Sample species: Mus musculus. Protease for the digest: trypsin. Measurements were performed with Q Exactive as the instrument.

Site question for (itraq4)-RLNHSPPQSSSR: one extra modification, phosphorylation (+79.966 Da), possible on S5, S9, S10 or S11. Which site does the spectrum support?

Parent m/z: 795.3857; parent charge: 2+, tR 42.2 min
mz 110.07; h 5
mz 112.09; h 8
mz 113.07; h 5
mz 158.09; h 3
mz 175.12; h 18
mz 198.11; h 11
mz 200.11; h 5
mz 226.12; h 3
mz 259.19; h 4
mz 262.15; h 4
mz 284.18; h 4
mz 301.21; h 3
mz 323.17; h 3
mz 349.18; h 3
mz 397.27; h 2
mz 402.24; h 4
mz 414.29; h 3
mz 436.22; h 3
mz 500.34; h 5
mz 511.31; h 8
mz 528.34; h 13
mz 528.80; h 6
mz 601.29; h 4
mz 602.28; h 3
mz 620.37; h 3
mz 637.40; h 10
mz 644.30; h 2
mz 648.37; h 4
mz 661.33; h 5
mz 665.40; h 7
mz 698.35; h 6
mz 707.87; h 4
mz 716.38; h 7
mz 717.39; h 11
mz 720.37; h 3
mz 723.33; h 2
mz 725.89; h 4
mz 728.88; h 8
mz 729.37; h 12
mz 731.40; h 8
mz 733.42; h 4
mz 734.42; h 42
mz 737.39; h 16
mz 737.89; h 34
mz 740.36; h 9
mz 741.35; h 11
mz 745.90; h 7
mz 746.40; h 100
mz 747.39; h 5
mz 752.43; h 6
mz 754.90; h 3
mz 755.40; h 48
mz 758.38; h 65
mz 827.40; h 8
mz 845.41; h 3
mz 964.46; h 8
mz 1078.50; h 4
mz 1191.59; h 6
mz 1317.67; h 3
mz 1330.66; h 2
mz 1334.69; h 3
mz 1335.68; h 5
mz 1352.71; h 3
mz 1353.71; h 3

y4 at 436.22, y6 at 661.33 and y7 at 758.38 can be explained by S5 but not by S9. What is seen for y3 at 349.18, y6 at 661.33 and y7 at 758.38 fits S5 and does not fit S10. S5 accounts for y2 at 262.15, y6 at 661.33 and y7 at 758.38, which S11 cannot do. The modification is assigned to S5: (itraq4)-RLNHS(ph)PPQSSSR.

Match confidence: confident, 99%
Assignments: 175.12 = y1, 262.15 = y2, 349.18 = y3, 436.22 = y4, 661.33 = y6, 758.38 = y7, 301.21 = b1, 414.29 = b2, 528.34 = b3, 665.40 = b4, 158.09 = y1-NH3, 644.30 = y6-NH3, 740.36 = y7-H2O, 741.35 = y7-NH3, 827.40 = y8-H3PO4, 964.46 = y9-H3PO4, 1078.50 = y10-H3PO4, 1191.59 = y11-H3PO4, 397.27 = b2-NH3, 511.31 = b3-NH3, 648.37 = b4-NH3, 734.42 = b5-H3PO4, 528.80 = b8-H3PO4^2, 1317.67 = b11-H3PO4, 500.34 = a3, 637.40 = a4, 746.40 = precursor-H3PO4^2, 226.12 = int. PQ, 323.17 = int. PPQ, 110.07 = H immonium, 112.09 = R-NH3 immonium